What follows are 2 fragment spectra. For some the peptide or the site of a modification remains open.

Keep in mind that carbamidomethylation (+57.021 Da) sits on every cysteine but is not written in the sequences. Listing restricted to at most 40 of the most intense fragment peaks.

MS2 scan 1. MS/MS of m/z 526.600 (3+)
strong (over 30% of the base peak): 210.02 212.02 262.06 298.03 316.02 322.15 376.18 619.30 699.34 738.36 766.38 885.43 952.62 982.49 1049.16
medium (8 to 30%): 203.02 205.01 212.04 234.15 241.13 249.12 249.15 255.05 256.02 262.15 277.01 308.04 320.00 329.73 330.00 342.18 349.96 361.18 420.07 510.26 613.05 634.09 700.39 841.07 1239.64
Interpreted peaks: 262.15 y2 | 619.30 y5 | 766.38 y6 | 699.34 b6
Plausible peptides:
  DLKPMNIFIDESR - 0.60
  anything else - 0.40

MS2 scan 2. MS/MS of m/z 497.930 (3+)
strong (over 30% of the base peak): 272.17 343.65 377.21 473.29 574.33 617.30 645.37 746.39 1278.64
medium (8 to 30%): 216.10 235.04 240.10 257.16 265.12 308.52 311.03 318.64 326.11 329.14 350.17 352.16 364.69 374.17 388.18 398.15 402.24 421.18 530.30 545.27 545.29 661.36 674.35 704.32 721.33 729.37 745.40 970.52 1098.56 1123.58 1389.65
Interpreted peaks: 402.24 y4 | 473.29 y5 | 574.33 y6 | 645.37 y7 | 545.29 b6 | 257.16 y2-NH3 | 746.39 precursor++ | 374.17 int. SNTA | 388.18 int. NTAT
Plausible peptides:
  VVSTGTSNTATAGAVR - 0.90
Elemental formula: C60H106N20O24

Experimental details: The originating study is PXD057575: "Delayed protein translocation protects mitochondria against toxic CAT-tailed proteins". In terms of species, the sample is from Saccharomyces cerevisiae. The study screens yeast for factors in mitochondrial ribosome-associated quality control and asks how Pth2, an outer mitochondrial membrane peptidyl-tRNA hydrolase, affects aggregation of CAT-tailed mitochondrial proteins. Digested with trypsin. Data were collected on impact II. Where isotope peaks gave a fragment's charge, it was converted to its singly charged m/z.